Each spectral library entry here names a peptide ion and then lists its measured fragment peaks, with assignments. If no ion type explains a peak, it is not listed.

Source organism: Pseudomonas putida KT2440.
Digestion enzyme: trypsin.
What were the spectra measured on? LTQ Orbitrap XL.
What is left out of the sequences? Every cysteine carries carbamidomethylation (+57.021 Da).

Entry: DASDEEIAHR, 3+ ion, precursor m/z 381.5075
86.097 520 Imm-L/I
88.040 85 a1
102.056 90 Imm-E
159.076 999 a2
175.070 90 internal-SD-CO
175.119 221 y1
187.071 172 b2
203.066 240 internal-SD
245.076 43 internal-DE
312.177 181 y2
368.689 131 y6-H2O++
383.214 455 y3
461.151 41 internal-SDEE
478.726 172 y8++
496.298 270 y4
625.340 219 y5
754.386 84 y6
Reliability: very high

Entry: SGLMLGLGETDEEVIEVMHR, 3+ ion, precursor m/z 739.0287
171.112 125 internal-GL
175.119 222 y1
187.071 114 internal-GE
258.144 999 b3
312.180 109 y2
361.191 107 a4
389.183 162 b4
443.218 396 y3
542.285 289 y4
671.326 507 y5
772.356 250 y13++
784.415 631 y6
857.405 342 y15++
883.482 222 y7
913.957 122 y16++
1012.526 195 y8
1141.567 48 y9
1357.641 205 y11
Reliability: very high